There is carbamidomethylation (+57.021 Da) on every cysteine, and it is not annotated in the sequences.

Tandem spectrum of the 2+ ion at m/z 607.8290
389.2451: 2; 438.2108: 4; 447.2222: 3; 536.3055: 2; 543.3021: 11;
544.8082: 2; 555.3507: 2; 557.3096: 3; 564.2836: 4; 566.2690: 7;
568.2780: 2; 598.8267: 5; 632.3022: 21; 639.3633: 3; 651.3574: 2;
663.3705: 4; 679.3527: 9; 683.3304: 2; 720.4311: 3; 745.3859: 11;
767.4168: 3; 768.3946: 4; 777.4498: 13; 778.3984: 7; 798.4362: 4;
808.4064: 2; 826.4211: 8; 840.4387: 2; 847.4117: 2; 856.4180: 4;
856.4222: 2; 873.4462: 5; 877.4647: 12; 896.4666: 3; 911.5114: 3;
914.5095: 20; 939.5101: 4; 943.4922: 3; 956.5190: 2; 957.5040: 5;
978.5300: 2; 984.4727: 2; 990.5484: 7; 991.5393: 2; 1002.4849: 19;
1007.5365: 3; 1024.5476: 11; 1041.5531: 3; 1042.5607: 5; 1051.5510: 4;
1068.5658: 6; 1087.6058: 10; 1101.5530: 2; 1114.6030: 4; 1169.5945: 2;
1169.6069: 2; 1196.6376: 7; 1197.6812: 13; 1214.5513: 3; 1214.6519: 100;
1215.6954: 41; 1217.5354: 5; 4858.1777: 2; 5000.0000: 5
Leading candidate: TAQHGALFLEK
ID confidence: low, 50%
Lower-ranked matches: TAQHGAIFLEK (low, 50%)
Leucine and isoleucine cannot be told apart here.
Measured neutral mass: 1213.643 Da
Assigned peaks, taking the likeliest candidate:
389.2451 y3
536.3055 y4
720.4311 y6
777.4498 y7
914.5095 y8
1042.5607 y9
557.3096 y10++
438.2108 b4
566.2690 b6
679.3527 b7
826.4211 b8
939.5101 b9
1068.5658 b10
1024.5476 y9-H2O
808.4064 b8-H2O
651.3574 a7
911.5114 a9
598.8267 p-H2O++
1214.6519 p
Another precursor seems to contribute: KPLVDSGTLGTK/2 at m/z 608.35, with y7 663.3705, y8 778.3984, b8 798.4362, y9 877.4647, y10 990.5484, y11 1087.6058

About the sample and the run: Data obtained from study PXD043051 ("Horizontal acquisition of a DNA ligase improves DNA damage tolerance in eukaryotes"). This sample is of Adineta vaga origin. Conditions of this sample: material: whole animal soluble protein extract. Protease used: trypsin. Source instrument: timsTOF Pro.